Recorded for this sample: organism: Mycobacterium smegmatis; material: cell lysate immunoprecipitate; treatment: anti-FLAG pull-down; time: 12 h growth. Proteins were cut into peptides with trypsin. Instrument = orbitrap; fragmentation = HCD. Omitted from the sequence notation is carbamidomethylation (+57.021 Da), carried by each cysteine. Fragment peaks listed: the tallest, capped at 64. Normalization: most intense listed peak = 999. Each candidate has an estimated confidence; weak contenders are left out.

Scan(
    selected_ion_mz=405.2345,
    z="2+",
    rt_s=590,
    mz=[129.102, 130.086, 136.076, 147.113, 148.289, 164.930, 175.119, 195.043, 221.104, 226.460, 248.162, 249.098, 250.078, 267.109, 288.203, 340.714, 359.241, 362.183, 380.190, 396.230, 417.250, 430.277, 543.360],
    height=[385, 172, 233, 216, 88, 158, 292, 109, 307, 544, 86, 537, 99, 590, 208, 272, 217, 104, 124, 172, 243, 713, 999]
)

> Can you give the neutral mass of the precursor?
By the relation M = (m/z − 1.00728) × 2, M is 808.454 Da.

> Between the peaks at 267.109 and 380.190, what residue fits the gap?
The gap is 113.081, which matches leucine or isoleucine (L/I), residue mass 113.084.

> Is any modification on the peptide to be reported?
No, there is none to report.

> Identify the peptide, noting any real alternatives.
{"EHLAALR": "high"}

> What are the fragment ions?
* 175.119 = y1
* 249.098 = b2-H2O
* 267.109 = b2
* 288.203 = y2
* 340.714 = y6^2
* 359.241 = y3
* 362.183 = b3-H2O
* 380.190 = b3
* 396.230 = prec-H2O^2
* 430.277 = y4
* 543.360 = y5